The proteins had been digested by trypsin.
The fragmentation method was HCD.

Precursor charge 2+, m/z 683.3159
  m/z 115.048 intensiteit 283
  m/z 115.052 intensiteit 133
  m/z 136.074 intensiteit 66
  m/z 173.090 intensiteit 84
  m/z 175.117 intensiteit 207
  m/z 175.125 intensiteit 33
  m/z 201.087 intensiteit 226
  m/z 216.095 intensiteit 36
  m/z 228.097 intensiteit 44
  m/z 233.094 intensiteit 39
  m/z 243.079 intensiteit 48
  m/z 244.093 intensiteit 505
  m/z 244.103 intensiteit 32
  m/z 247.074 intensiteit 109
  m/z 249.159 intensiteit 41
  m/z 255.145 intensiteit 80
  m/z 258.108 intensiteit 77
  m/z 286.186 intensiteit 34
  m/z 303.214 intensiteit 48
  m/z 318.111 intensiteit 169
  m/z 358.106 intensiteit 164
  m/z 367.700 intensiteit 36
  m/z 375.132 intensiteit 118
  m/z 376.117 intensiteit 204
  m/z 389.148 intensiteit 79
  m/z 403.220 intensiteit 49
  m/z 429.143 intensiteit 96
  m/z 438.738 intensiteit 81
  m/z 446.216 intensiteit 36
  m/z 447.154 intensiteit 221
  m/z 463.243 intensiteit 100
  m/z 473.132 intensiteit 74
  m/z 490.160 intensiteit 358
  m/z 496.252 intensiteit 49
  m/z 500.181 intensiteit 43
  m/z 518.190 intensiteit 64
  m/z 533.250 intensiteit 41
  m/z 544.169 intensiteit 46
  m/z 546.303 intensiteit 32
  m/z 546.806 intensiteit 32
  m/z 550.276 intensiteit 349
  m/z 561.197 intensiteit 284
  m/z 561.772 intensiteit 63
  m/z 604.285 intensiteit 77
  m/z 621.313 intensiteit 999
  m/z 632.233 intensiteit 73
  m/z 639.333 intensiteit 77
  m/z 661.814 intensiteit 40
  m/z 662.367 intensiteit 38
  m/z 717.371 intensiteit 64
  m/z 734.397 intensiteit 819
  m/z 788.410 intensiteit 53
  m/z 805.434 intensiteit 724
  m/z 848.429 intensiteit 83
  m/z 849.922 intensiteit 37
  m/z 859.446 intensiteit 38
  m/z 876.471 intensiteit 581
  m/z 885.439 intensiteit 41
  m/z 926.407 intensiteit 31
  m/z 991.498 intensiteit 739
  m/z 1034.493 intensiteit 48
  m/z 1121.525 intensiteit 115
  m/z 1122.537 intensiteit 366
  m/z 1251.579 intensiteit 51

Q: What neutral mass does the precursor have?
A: The value is 1364.617 Da, the product of (m/z − 1.00728) and 2.

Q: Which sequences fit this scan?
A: [Carbamyl]-AEMDAAIASC[Carbamidomethyl]KR
Estimated probability: 0.99

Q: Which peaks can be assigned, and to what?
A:
y5	621.313
y6	734.397
y9	991.498
y7	805.434
y8	876.471
b2	244.093
y10	1122.537
b4	490.160
y4	550.276
b5	561.197
b1	115.048
internal EMDA	447.154
y1	175.117
internal EMD	376.117
internal MDA	318.111
internal EMD-H2O	358.106
b3	375.132
internal MD	247.074
y3	463.243
y8(2+)	438.738
internal MDAA	389.148
internal DAA	258.108
y5-NH3	604.285
b6	632.233
y6-NH3	717.371
y10(2+)	561.772
y7-NH3	788.410
y11	1251.579
y9(2+)	496.252
y7(2+)	403.220
y2	303.214
y4-NH3	533.250
y8-NH3	859.446
y6(2+)	367.700
a2	216.095
y3-NH3	446.216
y2-NH3	286.186

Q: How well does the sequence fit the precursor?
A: Error -0.3 ppm vs. calculated m/z 683.3161.

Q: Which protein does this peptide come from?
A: Methylmalonate-semialdehyde/malonate-semialdehyde dehydrogenase [acylating], mitochondrial (ALDH6A1, Q02252), residues 77 to 88.

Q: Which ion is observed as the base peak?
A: The peak at m/z 621.313 belongs to y5, i.e. the last 5 residues (ASCKR), charge 1+.

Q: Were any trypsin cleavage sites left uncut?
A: Missed after K11; count 1.